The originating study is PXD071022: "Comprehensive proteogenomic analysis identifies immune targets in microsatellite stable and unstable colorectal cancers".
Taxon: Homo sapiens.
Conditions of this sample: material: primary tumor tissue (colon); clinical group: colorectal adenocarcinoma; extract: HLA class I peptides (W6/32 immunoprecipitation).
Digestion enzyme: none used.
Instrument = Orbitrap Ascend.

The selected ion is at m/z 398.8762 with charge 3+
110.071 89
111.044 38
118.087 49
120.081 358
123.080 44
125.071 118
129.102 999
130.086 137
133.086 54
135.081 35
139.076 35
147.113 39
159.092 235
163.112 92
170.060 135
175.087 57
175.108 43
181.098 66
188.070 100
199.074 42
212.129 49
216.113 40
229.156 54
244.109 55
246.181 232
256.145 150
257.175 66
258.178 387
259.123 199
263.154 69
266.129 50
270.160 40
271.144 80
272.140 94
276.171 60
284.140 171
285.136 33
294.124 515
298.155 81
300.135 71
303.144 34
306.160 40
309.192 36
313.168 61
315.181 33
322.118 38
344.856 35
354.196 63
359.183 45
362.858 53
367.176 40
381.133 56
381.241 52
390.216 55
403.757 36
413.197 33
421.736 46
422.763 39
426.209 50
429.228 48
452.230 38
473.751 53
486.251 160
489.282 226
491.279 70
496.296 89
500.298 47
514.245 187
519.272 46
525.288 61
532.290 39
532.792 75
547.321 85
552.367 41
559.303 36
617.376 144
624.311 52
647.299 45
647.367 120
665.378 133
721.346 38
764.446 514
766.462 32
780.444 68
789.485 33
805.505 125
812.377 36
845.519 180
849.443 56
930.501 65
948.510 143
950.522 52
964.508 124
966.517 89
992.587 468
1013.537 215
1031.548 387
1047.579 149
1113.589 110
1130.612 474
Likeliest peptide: M[Oxidation]PWFKGWKV 90% / MPW[Oxidation]FKGWKV 5%
Same sequence; the site is what is uncertain.
Elemental formula: C60H83N13O11S; Theoretical neutral mass: 1193.6056 Da; Precursor error: +1.0 ppm; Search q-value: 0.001; Neutral mass: 1193.607 Da; Residues the ladder does not order: G6-W7
Annotation, taking the likeliest candidate: 118.087 -> y1; 120.081 -> immonium F; 159.092 -> immonium W; 181.098 -> b2-64; 229.156 -> y2-17; 246.181 -> y2; 309.192 -> y5^2+; 367.176 -> b3-64; 489.282 -> y4; 514.245 -> b4-64; 617.376 -> y5; 764.446 -> y6; 950.522 -> y7; 1013.537 -> b8-64; 1047.579 -> y8